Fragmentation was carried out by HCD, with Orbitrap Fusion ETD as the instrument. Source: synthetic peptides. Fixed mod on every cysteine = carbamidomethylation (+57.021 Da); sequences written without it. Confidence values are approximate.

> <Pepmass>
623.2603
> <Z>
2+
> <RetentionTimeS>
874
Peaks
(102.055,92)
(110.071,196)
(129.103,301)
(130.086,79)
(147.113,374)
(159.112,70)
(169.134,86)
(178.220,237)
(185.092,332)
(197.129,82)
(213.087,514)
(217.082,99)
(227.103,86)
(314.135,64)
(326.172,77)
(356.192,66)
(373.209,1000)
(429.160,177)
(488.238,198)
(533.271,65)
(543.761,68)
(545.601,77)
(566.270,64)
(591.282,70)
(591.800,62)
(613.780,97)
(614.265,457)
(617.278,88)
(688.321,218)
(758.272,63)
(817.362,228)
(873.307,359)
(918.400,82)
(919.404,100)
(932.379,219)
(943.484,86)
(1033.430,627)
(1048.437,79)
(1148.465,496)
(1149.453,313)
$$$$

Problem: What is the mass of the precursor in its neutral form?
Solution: 1244.506 Da, the result of (m/z minus 1.00728) times 2.

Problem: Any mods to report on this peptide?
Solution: Nope.

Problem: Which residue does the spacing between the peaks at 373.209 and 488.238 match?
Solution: The separation is 115.029, consistent with aspartate (D) at residue mass 115.027.

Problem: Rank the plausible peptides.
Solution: PDTDEAEDPEK [high]

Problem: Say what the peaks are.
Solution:
y1 147.113
y3 373.209
y4 488.238
y5 617.278
y6 688.321
y7 817.362
y8 932.379
y9 1033.430
y10 1148.465
b2 213.087
b3 314.135
b4 429.160
b7 758.272
b8 873.307
y1-H2O 129.103
y1-NH3 130.086
a2 185.092
precursor-H2O++ 614.265
DT internal 217.082
PE internal 227.103
imm(E) 102.055
y10 13C 1149.453